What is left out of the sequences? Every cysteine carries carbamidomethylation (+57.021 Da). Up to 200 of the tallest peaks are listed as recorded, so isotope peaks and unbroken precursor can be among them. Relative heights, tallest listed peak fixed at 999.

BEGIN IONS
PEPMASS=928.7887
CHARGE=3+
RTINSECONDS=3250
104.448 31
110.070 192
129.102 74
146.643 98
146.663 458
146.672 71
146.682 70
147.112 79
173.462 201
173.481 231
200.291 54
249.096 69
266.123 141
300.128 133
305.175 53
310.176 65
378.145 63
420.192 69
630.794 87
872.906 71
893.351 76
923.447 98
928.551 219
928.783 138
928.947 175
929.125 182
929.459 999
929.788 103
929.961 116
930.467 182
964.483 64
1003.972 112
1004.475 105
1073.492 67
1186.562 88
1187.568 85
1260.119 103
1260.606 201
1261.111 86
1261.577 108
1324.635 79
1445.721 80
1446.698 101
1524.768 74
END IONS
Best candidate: HQSELRPGEPEPQILDYQTQQYK
How sure: 0.90
Modifications: none
Formula: C122H186N34O41
Explained intensity: 28%
Backbone bonds with an ion: 6 of 22
Neutral mass: 2783.344 Da
Residues whose order the peaks leave open: H1-Q2, S3-E11, P12-I14, D16-Q21
Peak identities: 110.07 (immonium H), 129.10 (y1-18), 147.11 (y1), 249.10 (b2-17), 266.12 (b2), 310.18 (y2), 630.79 (b11^2), 928.78 (prec^3), 929.13 (prec^3 isotope), 1073.49 (y8), 1186.56 (y9), 1187.57 (y9 isotope), 1260.12 (y21^2), 1260.61 (b11), 1524.77 (y12)

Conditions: Sample: Labeo rohita. Conditions of this sample: material: intestine tissue; treatment: vehicle (PBS injection); time: 48 hours post infection. The peptides result from digestion with trypsin. Spectra were acquired by HCD fragmentation; the instrument was Orbitrap Fusion.